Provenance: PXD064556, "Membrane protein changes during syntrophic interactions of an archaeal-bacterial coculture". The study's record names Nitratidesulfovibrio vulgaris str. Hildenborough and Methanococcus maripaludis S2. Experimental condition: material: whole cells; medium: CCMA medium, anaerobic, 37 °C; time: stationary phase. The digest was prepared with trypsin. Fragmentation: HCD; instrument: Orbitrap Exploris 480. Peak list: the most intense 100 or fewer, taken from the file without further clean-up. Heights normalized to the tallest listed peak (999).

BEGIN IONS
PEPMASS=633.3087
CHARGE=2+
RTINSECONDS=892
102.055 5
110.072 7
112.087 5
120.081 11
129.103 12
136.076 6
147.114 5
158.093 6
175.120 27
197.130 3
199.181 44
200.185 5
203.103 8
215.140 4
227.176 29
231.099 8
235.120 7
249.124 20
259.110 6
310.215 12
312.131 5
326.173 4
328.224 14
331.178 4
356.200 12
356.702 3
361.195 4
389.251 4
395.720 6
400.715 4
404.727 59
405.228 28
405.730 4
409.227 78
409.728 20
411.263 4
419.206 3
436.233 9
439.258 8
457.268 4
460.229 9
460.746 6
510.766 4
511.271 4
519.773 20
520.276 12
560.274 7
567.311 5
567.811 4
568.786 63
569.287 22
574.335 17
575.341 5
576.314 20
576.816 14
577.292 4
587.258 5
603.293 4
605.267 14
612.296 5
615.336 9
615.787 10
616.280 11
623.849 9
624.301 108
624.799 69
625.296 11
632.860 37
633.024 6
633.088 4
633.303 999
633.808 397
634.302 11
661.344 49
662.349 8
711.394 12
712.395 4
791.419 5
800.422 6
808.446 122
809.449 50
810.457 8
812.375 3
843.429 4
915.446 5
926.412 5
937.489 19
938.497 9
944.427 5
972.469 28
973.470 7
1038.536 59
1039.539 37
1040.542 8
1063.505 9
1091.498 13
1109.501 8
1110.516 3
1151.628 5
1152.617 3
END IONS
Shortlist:
- EFGDRPQGGFR (confidence 99%)
Modifications: none
Chemical formula: C55H80N18O17
Calculated mass: 1264.5949 Da
Share of listed intensity explained: 22%
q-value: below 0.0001
Protein's organism: Nitratidesulfovibrio vulgaris
Residues whose order the peaks leave open: F2-D4, P6-Q7
Labelled peaks: 102.055 (a1) | 112.087 (imm(R-17)) | 120.081 (imm(F)) | 158.093 (y1-17) | 175.120 (y1) | 249.124 (a2) | 259.110 (b2-18) | 331.178 (y6^2) | 400.715 (y7-17^2) | 409.227 (y7^2) | 409.728 (y7^2 iso1) | 419.206 (y4-17) | 436.233 (y4) | 560.274 (y10-17^2) | 568.786 (y10^2) | 569.287 (y10^2 iso1) | 587.258 (b5-18) | 605.267 (b5) | 624.301 (parent-18^2) | 624.799 (parent-18^2 iso1) | 625.296 (parent-18^2 iso2) | 661.344 (y6) | 662.349 (y6 iso1) | 800.422 (y7-17) | 812.375 (b7-18) | 915.446 (y8-17) | 926.412 (b9-18) | 944.427 (b9) | 972.469 (y9-17) | 973.470 (y9-17 iso1) | 1063.505 (a10) | 1091.498 (b10)
Looks chimeric with: ILTEPHNALTR, charge 2, m/z 632.86; its peaks: 227.176 (b2) | 328.224 (b3) | 389.251 (y3) | 457.268 (b4) | 574.335 (y5) | 711.394 (y6) | 808.446 (y7) | 937.489 (y8) | 1038.536 (y9) | 1151.628 (y10)